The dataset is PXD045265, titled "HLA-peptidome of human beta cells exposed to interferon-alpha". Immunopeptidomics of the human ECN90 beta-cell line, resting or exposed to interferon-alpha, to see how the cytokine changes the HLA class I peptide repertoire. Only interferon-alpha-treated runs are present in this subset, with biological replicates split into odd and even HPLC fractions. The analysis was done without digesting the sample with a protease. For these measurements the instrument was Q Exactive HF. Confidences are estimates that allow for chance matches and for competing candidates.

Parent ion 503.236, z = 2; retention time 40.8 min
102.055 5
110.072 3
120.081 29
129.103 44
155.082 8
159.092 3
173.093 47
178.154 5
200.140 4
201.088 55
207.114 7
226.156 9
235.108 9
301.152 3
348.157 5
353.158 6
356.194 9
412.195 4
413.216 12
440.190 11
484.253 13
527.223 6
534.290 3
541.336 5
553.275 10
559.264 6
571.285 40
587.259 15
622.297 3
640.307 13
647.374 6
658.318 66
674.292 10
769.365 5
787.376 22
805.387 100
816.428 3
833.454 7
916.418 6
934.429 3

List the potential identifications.
AEFSSAGHSL - 0.99

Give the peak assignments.
356.194  y3
413.216  y4
484.253  y5
571.285  y6
658.318  y7
805.387  y8
934.429  y9
201.088  b2
348.157  b3
553.275  y6-18
640.307  y7-18
787.376  y8-18
916.418  y9-18
173.093  a2
207.114  int(FS-28)
235.108  int(FS)
353.158  int(SAGH)
102.055  imm(E)
110.072  imm(H)
120.081  imm(F)

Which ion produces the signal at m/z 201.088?
m/z 201.088 represents b2, namely the first 2 residues (AE), charge 1+.

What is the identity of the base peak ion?
The peak at m/z 805.387 is the ion y8, which here means the last 8 residues (FSSAGHSL), charge 1+.